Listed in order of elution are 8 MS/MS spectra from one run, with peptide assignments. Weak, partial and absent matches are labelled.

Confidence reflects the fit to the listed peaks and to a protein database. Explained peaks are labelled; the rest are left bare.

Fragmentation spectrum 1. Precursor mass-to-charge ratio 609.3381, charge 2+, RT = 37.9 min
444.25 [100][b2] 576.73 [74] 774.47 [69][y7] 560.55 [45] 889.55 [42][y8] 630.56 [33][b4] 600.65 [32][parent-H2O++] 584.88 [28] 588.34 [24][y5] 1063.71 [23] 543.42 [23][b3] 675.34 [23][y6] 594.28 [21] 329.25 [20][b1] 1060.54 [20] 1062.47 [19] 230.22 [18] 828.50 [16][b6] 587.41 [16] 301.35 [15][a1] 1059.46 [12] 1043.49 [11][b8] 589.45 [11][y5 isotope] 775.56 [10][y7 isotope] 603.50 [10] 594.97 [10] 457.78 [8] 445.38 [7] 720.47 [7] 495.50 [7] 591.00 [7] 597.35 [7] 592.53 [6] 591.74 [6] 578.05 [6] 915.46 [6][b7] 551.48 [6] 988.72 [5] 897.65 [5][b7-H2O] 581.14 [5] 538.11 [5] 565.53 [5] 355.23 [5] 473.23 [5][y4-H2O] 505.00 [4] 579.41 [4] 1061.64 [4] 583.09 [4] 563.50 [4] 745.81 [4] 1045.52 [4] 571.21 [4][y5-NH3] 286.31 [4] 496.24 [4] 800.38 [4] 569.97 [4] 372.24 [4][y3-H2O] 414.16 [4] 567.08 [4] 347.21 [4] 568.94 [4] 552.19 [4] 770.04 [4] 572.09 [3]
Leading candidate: (+229.16)-VDVSPTSQR
Confidence in the match: almost certain

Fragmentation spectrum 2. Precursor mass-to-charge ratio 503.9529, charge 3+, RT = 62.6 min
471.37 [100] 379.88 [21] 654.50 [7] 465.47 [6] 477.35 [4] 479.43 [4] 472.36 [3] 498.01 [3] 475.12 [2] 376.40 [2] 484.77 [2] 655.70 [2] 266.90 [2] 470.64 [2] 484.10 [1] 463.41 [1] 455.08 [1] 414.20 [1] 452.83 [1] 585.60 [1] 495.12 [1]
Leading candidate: no reliable match

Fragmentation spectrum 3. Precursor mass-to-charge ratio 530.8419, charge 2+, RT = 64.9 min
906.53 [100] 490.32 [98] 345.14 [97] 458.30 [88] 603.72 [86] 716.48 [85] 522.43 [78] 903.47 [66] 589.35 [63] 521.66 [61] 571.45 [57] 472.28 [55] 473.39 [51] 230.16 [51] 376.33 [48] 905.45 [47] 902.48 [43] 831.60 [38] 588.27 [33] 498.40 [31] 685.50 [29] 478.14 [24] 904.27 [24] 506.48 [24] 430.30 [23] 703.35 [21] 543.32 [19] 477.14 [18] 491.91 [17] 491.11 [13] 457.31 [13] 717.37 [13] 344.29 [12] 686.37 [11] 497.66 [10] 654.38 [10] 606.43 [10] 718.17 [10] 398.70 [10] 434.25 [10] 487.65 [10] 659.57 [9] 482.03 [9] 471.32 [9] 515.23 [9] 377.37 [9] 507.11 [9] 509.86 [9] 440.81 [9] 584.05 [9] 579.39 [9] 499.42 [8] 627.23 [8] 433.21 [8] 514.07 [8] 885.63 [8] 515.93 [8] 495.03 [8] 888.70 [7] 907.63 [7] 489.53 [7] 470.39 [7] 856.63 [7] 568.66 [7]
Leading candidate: no reliable match

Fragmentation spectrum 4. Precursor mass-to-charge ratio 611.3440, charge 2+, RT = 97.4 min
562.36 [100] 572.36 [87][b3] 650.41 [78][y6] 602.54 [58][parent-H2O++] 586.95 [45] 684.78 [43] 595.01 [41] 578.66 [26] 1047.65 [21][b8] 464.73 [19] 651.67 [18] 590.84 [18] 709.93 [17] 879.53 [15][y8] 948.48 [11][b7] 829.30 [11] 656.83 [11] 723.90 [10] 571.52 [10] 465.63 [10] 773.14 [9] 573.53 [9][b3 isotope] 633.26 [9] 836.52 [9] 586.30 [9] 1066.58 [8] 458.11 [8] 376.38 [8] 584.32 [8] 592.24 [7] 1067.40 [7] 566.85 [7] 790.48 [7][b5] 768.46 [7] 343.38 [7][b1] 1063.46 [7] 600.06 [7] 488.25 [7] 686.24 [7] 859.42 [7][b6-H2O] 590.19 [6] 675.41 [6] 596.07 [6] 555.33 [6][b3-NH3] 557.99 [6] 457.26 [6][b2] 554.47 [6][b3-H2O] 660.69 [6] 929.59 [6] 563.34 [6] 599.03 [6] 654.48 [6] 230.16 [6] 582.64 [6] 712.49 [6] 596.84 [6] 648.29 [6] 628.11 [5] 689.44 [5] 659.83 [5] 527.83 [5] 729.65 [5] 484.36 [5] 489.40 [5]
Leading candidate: (+229.16)-LNDFASAVR
Confidence in the match: more likely than not

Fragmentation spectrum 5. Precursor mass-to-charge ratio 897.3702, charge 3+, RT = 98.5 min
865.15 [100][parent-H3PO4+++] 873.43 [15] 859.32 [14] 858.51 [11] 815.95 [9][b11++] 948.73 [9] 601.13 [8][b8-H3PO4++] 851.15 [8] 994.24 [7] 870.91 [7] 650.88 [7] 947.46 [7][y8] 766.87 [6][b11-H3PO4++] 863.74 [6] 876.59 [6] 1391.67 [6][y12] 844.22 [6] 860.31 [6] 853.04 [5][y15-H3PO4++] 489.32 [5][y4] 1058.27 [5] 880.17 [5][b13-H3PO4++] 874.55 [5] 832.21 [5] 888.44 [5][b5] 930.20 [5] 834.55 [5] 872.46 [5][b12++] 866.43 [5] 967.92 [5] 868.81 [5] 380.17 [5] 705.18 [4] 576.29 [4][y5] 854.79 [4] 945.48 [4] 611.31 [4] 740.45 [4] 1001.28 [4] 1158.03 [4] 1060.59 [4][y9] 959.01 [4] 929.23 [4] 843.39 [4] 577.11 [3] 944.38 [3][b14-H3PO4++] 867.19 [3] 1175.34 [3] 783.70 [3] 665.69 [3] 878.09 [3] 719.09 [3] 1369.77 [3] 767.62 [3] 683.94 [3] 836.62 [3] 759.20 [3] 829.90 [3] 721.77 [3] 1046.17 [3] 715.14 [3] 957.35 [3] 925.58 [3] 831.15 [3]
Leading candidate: (+229.16)-EREDES(+79.97)EDESDILEESPC(+57.02)GR
Confidence in the match: highly likely

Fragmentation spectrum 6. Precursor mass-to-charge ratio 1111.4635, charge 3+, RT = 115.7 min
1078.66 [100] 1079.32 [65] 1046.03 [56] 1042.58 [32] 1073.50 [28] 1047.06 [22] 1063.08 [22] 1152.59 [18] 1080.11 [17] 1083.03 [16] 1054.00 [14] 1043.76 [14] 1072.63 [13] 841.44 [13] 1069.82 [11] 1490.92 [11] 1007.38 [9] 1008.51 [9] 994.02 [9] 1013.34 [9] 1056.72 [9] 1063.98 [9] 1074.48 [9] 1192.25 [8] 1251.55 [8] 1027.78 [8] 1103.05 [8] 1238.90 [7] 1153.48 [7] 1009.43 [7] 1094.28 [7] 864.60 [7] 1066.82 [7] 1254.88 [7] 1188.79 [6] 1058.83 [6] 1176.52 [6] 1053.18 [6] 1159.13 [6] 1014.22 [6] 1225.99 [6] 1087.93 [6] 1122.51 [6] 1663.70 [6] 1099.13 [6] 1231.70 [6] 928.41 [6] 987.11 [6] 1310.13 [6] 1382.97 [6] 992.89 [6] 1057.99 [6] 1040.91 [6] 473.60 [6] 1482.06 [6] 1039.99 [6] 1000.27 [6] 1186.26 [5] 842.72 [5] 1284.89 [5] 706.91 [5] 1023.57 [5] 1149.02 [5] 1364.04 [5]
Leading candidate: no confident match

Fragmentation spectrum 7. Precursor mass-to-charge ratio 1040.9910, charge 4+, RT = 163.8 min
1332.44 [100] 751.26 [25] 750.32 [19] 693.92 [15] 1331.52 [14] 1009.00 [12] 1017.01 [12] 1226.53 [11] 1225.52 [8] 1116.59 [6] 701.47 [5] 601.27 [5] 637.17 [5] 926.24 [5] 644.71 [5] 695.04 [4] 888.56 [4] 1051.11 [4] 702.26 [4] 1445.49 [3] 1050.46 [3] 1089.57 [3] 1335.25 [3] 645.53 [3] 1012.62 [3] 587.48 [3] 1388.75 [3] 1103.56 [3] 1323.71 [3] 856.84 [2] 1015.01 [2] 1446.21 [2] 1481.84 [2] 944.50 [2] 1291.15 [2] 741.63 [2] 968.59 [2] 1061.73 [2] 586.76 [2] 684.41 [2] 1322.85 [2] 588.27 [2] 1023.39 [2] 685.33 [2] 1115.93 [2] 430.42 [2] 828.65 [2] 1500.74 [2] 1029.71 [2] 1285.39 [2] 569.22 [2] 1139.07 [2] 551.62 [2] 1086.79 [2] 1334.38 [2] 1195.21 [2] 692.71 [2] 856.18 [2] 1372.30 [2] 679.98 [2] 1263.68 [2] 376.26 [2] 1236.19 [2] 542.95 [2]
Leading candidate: no confident match

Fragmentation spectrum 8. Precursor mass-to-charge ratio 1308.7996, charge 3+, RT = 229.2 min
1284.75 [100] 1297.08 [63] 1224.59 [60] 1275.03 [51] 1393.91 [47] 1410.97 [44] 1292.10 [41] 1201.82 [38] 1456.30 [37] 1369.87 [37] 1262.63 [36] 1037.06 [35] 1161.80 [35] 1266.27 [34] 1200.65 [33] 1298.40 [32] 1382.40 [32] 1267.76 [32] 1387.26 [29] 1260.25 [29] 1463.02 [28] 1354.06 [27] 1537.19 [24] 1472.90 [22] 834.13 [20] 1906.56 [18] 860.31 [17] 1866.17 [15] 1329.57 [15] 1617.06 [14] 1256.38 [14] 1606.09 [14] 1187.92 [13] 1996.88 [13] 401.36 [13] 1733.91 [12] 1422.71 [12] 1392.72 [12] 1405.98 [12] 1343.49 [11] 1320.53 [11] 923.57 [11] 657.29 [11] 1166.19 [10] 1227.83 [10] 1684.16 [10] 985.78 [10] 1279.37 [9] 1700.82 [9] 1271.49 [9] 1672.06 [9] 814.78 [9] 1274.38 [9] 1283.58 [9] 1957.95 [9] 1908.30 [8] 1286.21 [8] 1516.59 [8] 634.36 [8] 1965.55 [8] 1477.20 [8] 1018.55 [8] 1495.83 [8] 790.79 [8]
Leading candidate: no peptide assigned

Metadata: This sample is of Mus musculus origin. The study asks how striatal RasGRP1 contributes to L-DOPA-induced dyskinesia in a 6-hydroxydopamine lesioned mouse model of Parkinson disease. Striatum from wild type and RasGRP1 knockout mice treated with L-DOPA was analysed by TMT-labelled phosphoproteomics, with both genotypes multiplexed in each plex. Recorded for this sample: material: striatum; treatment: L-DOPA; extract: phosphopeptide enrichment (Fe-NTA). The protein sample was treated with trypsin for digestion. Instrument: Orbitrap Fusion, CID. MS2 resolution: low (0.5 m/z tolerance).